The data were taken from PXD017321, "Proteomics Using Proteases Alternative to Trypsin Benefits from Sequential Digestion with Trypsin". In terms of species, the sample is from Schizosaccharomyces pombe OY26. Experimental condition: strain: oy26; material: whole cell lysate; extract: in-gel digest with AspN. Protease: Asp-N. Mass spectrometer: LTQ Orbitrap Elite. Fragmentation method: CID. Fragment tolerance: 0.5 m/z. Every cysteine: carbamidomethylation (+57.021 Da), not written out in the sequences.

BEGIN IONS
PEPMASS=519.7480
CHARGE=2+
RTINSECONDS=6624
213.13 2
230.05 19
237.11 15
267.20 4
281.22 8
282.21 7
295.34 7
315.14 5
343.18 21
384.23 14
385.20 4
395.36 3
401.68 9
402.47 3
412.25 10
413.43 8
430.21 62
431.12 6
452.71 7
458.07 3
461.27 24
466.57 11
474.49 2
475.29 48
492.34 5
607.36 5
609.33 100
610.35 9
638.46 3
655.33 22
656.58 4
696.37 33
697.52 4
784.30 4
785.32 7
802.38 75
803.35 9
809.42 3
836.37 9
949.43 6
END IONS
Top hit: DNISPQFFA
Confidence in the match: confident
Mods: none
Elemental formula: C48H67N11O15
Calculated mass: 1037.4818 Da
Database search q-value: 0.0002
Species: Schizosaccharomyces pombe
Residues whose order the peaks leave open: D1-N2, P5-Q6
Fragment assignments: y5 (609.33); b7 (802.38); b4 (430.21); y6 (696.37); b6 (655.33); b3 (343.18); b2 (230.05); y2 (237.11); y3 (384.23); b4-H2O (412.25); y5 M+1 (610.35); b7 M+1 (803.35); b7-NH3 (785.32); b8 (949.43); b4 M+1 (431.12); a3 (315.14); b7-H2O (784.30); y3 M+1 (385.20); y6 M+1 (697.52); y7 (809.42); b2-NH3 (213.13)